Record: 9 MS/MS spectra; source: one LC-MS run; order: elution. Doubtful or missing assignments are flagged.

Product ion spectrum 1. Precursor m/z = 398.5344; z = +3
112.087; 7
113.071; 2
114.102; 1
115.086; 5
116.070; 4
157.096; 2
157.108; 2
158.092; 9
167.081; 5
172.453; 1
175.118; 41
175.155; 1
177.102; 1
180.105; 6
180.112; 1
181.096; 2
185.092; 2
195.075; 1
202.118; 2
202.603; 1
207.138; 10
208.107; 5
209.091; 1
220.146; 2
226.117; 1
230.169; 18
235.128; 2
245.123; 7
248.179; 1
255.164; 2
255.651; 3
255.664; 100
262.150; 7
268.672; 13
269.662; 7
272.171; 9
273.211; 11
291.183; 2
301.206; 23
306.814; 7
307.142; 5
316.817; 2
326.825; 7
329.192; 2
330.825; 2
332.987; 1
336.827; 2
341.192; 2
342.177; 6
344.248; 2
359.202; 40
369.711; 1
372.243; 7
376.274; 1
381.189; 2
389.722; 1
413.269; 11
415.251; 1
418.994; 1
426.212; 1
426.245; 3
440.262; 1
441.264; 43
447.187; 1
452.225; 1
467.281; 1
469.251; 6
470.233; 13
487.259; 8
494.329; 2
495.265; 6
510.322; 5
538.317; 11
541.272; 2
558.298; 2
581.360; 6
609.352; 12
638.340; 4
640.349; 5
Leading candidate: (tmt)-AAS(ph)PAQPSR (prob. 0.99)
Calculated monoisotopic mass: 1192.5804 Da | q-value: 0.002 | Protein: EF-hand domain-containing protein (CHLRE_07g314800v5, A0A2K3DIL5) | Protein positions: 2123-2131
Assigned peaks: 441.264 [b3-H3PO4], 175.118 [y1], 359.202 [y3], 301.206 [b1], 230.169 [tag ion], 470.233 [y4-NH3], 609.352 [b5-H3PO4], 273.211 [a1], 538.317 [b4-H3PO4], 158.092 [y1-NH3], 487.259 [y4], 112.087 [imm(R-NH3)], 262.150 [y2], 245.123 [y2-NH3], 372.243 [b2], 469.251 [y4-H2O], 180.105 [y3^2], 342.177 [y3-NH3], 167.081 [int PS-H2O], 235.128 [y4-H2O^2], 341.192 [y3-H2O], 157.108 [y1-H2O], 541.272 [y5-NH3], 558.298 [y5], 157.096 [int PS-CO], 185.092 [int PS], 344.248 [a2], 226.117 [int QP]

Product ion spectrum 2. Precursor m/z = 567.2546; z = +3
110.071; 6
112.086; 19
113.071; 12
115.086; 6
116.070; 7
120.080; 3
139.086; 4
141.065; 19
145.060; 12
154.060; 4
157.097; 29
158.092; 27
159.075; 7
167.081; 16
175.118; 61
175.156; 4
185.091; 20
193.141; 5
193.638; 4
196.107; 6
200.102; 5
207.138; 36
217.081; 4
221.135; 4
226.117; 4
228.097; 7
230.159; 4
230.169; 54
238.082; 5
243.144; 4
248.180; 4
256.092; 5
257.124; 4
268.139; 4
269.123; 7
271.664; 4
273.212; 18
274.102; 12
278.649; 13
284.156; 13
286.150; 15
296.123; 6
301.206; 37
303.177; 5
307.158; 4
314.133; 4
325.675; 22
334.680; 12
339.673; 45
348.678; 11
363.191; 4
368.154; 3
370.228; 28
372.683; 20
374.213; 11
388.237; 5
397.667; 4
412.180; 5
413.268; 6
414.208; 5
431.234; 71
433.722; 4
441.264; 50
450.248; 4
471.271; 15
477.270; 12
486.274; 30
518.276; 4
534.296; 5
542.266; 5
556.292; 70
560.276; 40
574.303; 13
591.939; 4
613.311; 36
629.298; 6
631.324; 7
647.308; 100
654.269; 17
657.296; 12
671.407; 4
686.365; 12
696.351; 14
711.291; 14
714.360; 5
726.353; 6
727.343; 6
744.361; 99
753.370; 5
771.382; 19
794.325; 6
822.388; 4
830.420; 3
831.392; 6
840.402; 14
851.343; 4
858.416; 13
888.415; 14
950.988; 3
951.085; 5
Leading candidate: (tmt)-AS(ph)ADGTGSPSEGAQR (prob. 0.99)
Calculated monoisotopic mass: 1698.7413 Da | Protein: PLAT domain-containing protein (CHLRE_03g166800v5, A0A2K3DWS6) | Protein positions: 1075-1089
Assigned peaks: 647.308 [y6], 744.361 [y7], 431.234 [y4], 556.292 [b4-H3PO4], 175.118 [y1], 230.169 [tag ion], 441.264 [b3-H3PO4], 560.276 [y5], 301.206 [b1], 613.311 [b5-H3PO4], 157.097 [int SP-CO], 370.228 [b2-H3PO4], 158.092 [y1-NH3], 372.683 [y7^2], 185.091 [int SP], 141.065 [int GT-H2O], 112.086 [imm(R-NH3)], 771.382 [b7-H3PO4], 273.212 [a1], 654.269 [b4], 167.081 [int SP-H2O], 286.150 [y2-NH3], 711.291 [b5], 888.415 [y9], 858.416 [b8-H3PO4], 145.060 [int GS], 274.102 [int DGT], 374.213 [y3], 159.075 [int GT], 629.298 [y6-H2O], 726.353 [y7-H2O], 831.392 [y8], 794.325 [b6-H2O], 296.123 [int PSE-H2O], 542.266 [y5-H2O], 256.092 [int DGT-H2O], 303.177 [y2], 714.360 [b6-H3PO4], 414.208 [y4-NH3], 200.102 [int AQ], 851.343 [b7-H2O], 217.081 [int SE], 257.124 [int GAQ], 314.133 [int PSE]

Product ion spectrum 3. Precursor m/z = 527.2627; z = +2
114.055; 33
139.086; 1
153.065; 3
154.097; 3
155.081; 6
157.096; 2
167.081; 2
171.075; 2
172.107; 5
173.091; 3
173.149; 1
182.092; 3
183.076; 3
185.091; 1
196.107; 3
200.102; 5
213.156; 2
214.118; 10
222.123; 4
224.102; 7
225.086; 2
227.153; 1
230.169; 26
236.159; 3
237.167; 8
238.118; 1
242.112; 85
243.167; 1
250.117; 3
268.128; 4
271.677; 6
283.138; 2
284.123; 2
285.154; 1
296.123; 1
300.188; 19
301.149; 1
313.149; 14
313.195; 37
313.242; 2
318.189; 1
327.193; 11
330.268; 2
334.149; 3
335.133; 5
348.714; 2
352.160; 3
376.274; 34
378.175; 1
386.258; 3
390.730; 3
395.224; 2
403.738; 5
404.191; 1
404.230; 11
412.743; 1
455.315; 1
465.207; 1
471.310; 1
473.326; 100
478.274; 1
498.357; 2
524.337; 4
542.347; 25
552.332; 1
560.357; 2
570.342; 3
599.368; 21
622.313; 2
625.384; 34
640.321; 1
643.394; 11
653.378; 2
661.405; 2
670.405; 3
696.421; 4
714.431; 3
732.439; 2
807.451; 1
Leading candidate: (ac)-AQATS(ph)PK(tmt) (prob. 0.99)
Calculated monoisotopic mass: 1052.5106 Da | Protein: Uncharacterized protein (CHLRE_08g367550v5, A0A2K3DGZ5) | Protein positions: 2-8
Assigned peaks: 473.326 [y2], 242.112 [b2], 376.274 [y1], 114.055 [b1], 230.169 [tag ion], 542.347 [y3-H3PO4], 313.149 [b3], 643.394 [y4-H3PO4], 214.118 [a2], 224.102 [b2-H2O], 155.081 [int AT-H2O], 200.102 [int QA], 172.107 [int QA-CO], 714.431 [y5-H3PO4], 173.091 [int AT], 225.086 [b2-NH3], 283.138 [int QAT-H2O], 622.313 [y3-H2O], 285.154 [a3], 455.315 [y2-H2O], 301.149 [int QAT], 640.321 [y3], 478.274 [precursor-H3PO4^2], 296.123 [b3-NH3]

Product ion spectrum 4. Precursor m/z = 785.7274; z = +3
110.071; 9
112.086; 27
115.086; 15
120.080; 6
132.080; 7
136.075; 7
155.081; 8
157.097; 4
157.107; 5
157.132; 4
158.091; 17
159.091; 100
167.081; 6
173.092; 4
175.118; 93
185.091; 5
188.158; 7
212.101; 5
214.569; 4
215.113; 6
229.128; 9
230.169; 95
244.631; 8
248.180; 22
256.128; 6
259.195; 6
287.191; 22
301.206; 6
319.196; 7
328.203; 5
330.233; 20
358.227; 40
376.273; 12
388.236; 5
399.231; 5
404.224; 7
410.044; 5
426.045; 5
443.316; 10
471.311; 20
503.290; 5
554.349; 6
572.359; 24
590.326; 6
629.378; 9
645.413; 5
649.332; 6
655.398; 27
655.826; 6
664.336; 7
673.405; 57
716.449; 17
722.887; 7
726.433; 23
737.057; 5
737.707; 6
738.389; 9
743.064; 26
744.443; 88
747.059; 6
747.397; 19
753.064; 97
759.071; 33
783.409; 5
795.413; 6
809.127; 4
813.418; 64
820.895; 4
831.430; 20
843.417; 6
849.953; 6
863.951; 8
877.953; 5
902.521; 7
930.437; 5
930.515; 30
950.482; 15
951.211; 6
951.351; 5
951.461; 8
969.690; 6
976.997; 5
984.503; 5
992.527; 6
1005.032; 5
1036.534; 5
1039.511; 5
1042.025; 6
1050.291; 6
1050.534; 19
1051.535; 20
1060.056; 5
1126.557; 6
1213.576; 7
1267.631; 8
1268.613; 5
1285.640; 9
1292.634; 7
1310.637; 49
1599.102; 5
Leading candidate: (tmt)-GALTTAWPSSSRPGS(ph)SVGTAR (prob. 0.30); (tmt)-GALTTAWPSSS(ph)RPGSSVGTAR (prob. 0.25); (tmt)-GALTTAWPS(ph)SSRPGSSVGTAR (prob. 0.20); (tmt)-GALTTAWPSS(ph)SRPGSSVGTAR (prob. 0.15)
Localization is not certain.
Protein: Dynein heavy chain (CHLRE_01g021950v5, A0A2K3E6A9) | Protein positions: 6526-6546
Assigned peaks (top candidate): 159.091 [imm(W)], 753.064 [precursor-H3PO4^3], 230.169 [tag ion], 175.118 [y1], 744.443 [b6], 813.418 [y9-H3PO4], 673.405 [b5], 358.227 [b2], 930.515 [b7], 655.398 [b5-H2O], 112.086 [imm(R-NH3)], 572.359 [b4], 726.433 [b6-H2O], 287.191 [b1], 330.233 [a2], 471.311 [b3], 716.449 [a6], 158.091 [y1-NH3], 950.482 [y19-H3PO4^2], 443.316 [a3], 229.128 [y2-NH3], 155.081 [int PG], 664.336 [y14-H3PO4^2], 404.224 [y4], 722.887 [b12^2], 902.521 [a7], 554.349 [b4-H2O], 843.417 [y17-H3PO4^2], 590.326 [y6], 259.195 [a1], 167.081 [int PS-H2O], 157.107 [y1-H2O], 645.413 [a5], 185.091 [int PS], 503.290 [y5], 877.953 [b16-H3PO4^2], 157.097 [int VG], 173.092 [int TA]

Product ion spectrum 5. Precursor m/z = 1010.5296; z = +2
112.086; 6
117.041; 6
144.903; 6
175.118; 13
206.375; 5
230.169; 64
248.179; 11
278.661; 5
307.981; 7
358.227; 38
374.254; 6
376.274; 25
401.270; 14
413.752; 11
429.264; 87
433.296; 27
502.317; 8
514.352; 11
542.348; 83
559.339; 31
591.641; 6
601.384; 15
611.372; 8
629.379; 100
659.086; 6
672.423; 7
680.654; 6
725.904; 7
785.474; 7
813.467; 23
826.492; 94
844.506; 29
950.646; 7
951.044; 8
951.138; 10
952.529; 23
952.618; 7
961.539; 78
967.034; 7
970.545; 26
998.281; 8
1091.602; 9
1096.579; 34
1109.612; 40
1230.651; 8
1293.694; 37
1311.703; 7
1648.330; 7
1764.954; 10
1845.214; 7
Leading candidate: (tmt)-GAALSPSPGEPGLGS(ph)GK(tmt) (prob. 0.99)
Calculated monoisotopic mass: 2019.0444 Da | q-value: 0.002 | Protein: Importin subunit alpha (CHLRE_02g094350v5, A0A2K3E1G3) | Protein positions: 10-26
Assigned peaks: 629.379 [b5], 826.492 [y7-H3PO4], 429.264 [b3], 542.348 [b4], 961.539 [precursor-H3PO4^2], 230.169 [tag ion], 1109.612 [y10-H3PO4], 358.227 [b2], 1293.694 [y12-H3PO4], 1096.579 [b10], 559.339 [y4-H3PO4], 433.296 [y2], 376.274 [y1], 813.467 [b7], 601.384 [a5], 401.270 [a3], 514.352 [a4], 611.372 [b5-H2O], 502.317 [y3-H3PO4], 785.474 [a7], 672.423 [y5-H3PO4]

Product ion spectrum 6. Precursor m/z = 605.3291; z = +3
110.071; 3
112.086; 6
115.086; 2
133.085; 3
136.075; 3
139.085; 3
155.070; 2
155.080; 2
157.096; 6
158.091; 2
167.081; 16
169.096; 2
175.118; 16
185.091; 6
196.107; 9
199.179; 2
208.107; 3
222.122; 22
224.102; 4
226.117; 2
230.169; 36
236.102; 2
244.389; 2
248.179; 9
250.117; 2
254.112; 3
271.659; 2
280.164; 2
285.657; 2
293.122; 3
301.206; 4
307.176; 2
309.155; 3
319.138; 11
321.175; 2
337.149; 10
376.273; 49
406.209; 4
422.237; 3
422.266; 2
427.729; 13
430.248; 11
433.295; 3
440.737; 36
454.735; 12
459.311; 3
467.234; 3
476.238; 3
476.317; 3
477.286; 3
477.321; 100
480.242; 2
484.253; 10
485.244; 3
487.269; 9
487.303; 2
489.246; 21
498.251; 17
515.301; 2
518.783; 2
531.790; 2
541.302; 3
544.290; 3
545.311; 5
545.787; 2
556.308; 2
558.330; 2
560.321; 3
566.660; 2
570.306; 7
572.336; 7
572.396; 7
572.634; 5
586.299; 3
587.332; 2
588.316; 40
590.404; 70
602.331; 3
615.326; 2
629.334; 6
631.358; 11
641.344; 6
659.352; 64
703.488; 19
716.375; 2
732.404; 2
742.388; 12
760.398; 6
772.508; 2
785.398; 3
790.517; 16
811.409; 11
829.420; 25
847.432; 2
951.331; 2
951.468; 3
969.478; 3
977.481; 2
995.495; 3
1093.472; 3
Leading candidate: (tmt)-AEGTATS(ph)PSLLTK(tmt) (prob. 0.95)
Calculated monoisotopic mass: 1812.9640 Da | Protein: Ion transport domain-containing protein (CHLRE_02g112200v5, A0A2K3E314) | Protein positions: 1415-1427
Assigned peaks: 477.321 [y2], 590.404 [y3], 659.352 [b5], 376.273 [y1], 588.316 [b4], 230.169 [tag ion], 829.420 [b7-H3PO4], 703.488 [y4], 167.081 [int PS-H2O], 790.517 [y5], 742.388 [b6-H2O], 430.248 [b2], 631.358 [a5], 487.269 [b3], 572.396 [y3-H2O], 570.306 [b4-H2O], 157.096 [int PS-CO], 641.344 [b5-H2O], 760.398 [b6], 185.091 [int PS], 301.206 [b1], 560.321 [a4], 459.311 [y2-H2O], 1093.472 [b9-H2O], 772.508 [y5-H2O], 732.404 [a6], 518.783 [y7-H2O^2]

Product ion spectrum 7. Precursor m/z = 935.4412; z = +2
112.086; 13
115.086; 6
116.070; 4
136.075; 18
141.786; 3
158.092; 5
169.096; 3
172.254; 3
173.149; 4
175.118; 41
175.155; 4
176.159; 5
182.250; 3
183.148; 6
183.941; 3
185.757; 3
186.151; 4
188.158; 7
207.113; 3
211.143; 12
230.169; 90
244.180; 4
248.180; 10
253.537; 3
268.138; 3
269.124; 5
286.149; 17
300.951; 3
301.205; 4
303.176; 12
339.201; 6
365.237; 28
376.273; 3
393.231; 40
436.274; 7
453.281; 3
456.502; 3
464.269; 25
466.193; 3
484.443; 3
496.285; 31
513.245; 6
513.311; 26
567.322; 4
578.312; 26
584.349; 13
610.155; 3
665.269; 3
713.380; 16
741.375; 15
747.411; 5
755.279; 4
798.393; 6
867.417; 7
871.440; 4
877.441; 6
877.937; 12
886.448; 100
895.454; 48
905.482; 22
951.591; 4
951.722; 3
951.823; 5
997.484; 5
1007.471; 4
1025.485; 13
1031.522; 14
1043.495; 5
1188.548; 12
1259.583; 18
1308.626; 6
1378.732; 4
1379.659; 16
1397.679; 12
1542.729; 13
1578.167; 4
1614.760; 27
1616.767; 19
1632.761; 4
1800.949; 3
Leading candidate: (tmt)-YANYGS(ph)GTYAPLQR (prob. 0.98)
Calculated monoisotopic mass: 1868.8661 Da | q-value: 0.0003
Assigned peaks: 886.448 [precursor-H3PO4^2], 230.169 [tag ion], 175.118 [y1], 393.231 [b1], 496.285 [y4-NH3], 365.237 [a1], 513.311 [y4], 578.312 [b3], 464.269 [b2], 905.482 [y8], 136.075 [imm(Y)], 1259.583 [b10-H3PO4], 286.149 [y2-NH3], 1379.659 [y13-H3PO4], 713.380 [a4], 741.375 [b4], 1031.522 [y10-H3PO4], 584.349 [y5], 1025.485 [b8-H3PO4], 112.086 [imm(R-NH3)], 1188.548 [b9-H3PO4], 211.143 [int PL], 303.176 [y2], 867.417 [b6-H3PO4], 436.274 [a2], 183.148 [int PL-CO], 798.393 [b5], 339.201 [int PLQ], 1308.626 [y12-H3PO4], 158.092 [y1-NH3], 747.411 [y6], 567.322 [y5-NH3], 169.096 [int AP]

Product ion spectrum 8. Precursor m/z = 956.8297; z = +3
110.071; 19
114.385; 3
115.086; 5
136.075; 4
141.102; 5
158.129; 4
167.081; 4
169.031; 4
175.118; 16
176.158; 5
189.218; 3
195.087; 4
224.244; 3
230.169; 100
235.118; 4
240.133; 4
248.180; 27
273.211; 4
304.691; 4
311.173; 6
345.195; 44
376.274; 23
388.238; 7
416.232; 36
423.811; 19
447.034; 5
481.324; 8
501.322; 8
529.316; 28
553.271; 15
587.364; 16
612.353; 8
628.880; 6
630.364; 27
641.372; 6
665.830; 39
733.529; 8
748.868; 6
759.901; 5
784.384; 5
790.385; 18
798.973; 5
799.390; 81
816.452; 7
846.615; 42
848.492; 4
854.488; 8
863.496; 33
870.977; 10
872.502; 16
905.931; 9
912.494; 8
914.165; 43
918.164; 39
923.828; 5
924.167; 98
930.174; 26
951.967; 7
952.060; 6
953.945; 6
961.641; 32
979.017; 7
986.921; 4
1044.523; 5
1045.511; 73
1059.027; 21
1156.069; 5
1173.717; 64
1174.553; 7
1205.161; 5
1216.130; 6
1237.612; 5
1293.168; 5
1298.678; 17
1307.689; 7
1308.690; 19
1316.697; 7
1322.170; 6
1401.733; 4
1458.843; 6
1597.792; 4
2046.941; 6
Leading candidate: (tmt)-DALTWNDERPST(ph)PDDIK(tmt)K(tmt) (prob. 0.98)
Calculated monoisotopic mass: 2867.4675 Da | Protein: EFHB C-terminal EF-hand domain-containing protein (CHLRE_18g749947v5, A0A2K3CNK8) | Protein positions: 21-38
Assigned peaks: 230.169 [tag ion], 924.167 [precursor-H3PO4^3], 799.390 [b12-H3PO4^2], 1045.511 [b7], 1173.717 [y6], 345.195 [b1], 846.615 [y3], 665.830 [b9^2], 416.232 [b2], 863.496 [y11-H3PO4^2], 961.641 [y4], 529.316 [b3], 630.364 [b4], 376.274 [y1], 423.811 [y3^2], 587.364 [y6^2], 733.529 [y2], 481.324 [y4^2], 612.353 [b4-H2O], 501.322 [a3], 1174.553 [b8], 388.238 [a2], 748.868 [b11-H2O^2], 628.880 [y7-H3PO4^2], 798.973 [y10-H3PO4^2]

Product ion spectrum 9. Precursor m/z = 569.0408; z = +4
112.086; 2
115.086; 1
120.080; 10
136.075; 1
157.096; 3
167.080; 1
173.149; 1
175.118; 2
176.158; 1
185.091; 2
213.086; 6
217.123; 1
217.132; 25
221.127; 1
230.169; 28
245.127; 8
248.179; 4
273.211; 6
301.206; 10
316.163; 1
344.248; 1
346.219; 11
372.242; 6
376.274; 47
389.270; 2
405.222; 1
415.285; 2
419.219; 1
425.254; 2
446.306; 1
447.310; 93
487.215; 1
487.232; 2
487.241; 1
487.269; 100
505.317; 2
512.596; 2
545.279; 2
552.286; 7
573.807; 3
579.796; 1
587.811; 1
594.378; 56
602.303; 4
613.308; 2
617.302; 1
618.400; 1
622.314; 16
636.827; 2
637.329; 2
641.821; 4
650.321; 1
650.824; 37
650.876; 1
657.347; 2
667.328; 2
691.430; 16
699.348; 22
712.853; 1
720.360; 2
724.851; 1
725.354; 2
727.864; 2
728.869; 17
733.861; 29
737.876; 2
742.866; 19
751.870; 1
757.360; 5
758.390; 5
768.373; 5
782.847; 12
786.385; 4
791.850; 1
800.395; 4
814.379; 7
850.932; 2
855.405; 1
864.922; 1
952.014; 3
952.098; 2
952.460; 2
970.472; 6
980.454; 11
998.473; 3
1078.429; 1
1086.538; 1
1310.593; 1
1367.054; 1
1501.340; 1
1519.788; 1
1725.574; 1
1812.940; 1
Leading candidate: (tmt)-AADPDTFRAS(ph)GPSPFAK(tmt) (prob. 0.99)
Calculated monoisotopic mass: 2272.1295 Da | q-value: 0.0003 | Protein: Uncharacterized protein (CHLRE_13g573500v5, A8HSW0) | Protein positions: 146-162
Assigned peaks: 487.269 [b3], 447.310 [y2], 594.378 [y3], 376.274 [y1], 650.824 [b11-H3PO4^2], 230.169 [tag ion], 217.132 [int PF-CO], 699.348 [b5], 742.866 [b13-H3PO4^2], 622.314 [b10-H3PO4^2], 691.430 [y4], 782.847 [b13-H2O^2], 346.219 [y4^2], 120.080 [imm(F)], 301.206 [b1], 245.127 [int PF], 552.286 [b8^2], 372.242 [b2], 213.086 [int DP], 273.211 [a1], 800.395 [b6], 157.096 [int PS-CO], 112.086 [imm(R-NH3)], 185.091 [int PS], 167.080 [int PS-H2O], 617.302 [int PDTFR], 316.163 [int PFA], 344.248 [a2], 791.850 [b13^2], 1086.538 [b8-NH3], 864.922 [b15-H3PO4^2], 405.222 [int TFR]

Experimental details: The origin of the sample is Chlamydomonas reinhardtii. The study asks how the kinase CDKL5 (LF5) is activated by LF2 and how its loss changes cilia in Chlamydomonas. Purified flagella from wild type and lf5 mutant cells, along with CDKL5 mutant and rescued strains, were compared by TMT-labelled proteomics and phosphoproteomics. Each run holds a TMT mix of several strains. The proteins had been digested by trypsin. These are HCD spectra.